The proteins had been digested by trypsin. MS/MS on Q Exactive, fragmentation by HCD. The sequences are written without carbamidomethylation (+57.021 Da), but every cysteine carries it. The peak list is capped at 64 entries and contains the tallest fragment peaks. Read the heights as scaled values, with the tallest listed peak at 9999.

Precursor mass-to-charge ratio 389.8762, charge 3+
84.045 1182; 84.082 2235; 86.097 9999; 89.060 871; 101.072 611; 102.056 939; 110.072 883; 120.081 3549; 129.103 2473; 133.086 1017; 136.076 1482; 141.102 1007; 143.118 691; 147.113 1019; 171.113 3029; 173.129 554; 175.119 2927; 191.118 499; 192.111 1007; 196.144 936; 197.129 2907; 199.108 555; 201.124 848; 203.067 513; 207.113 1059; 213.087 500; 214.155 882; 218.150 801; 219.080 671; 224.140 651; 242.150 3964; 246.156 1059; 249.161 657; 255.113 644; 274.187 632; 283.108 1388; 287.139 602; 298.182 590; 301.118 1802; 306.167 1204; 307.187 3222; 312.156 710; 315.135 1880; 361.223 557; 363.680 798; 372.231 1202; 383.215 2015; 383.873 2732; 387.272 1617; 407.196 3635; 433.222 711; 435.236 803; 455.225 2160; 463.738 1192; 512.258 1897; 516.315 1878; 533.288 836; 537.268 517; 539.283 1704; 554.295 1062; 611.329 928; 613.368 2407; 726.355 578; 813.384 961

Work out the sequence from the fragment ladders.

Since the precursor at m/z 389.8762 has charge 3+, its neutral mass is 1166.607 Da.

With water plus a proton (19.018) as the starting point, the y ladder from the C-terminus reads:
y1 175.119: +156.101 = R
y2 246.156: +71.037 = A
y3 383.215: +137.059 = H
y4 512.258: +129.043 = E
y5 611.329: +99.071 = V
y6 726.355: +115.026 = D
y7 813.384: +87.029 = S
Last y ion to MH+: 354.23 = a gap, not read here

So far the sequence reads {354.23}SDVEHAR, with masses in place of the unread parts.

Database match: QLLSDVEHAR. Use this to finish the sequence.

- QLL: calculated 354.227, observed 354.23
The whole peptide comes to 1166.604 Da, against 1166.607 measured.

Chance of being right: 99%
Fragment matches: y1 175.12 | y2 246.16 | y3 383.22 | y3 2+ 192.11 | y4 512.26 | y5 611.33 | y5 2+ 306.17 | y6 726.36 | y6 2+ 363.68 | y7 813.38 | y7 2+ 407.20 | y8 2+ 463.74 | b2 242.15 | y8-NH3 2+ 455.23 | b2-H2O 224.14 | b5-H2O 539.28 | a1 101.07 | a2 214.16 | parent-H2O 3+ 383.87 | internal LS-CO 173.13 | internal LS 201.12 | internal SD 203.07 | imm E-H2O 84.05 | imm L/I 86.10 | imm E 102.06 | imm H 110.07
Likely interfering peptide: KNPDVPELVR (3+), giving y2 274.19 | y3 387.27 | y4 516.32 | b5 554.30 | y5 613.37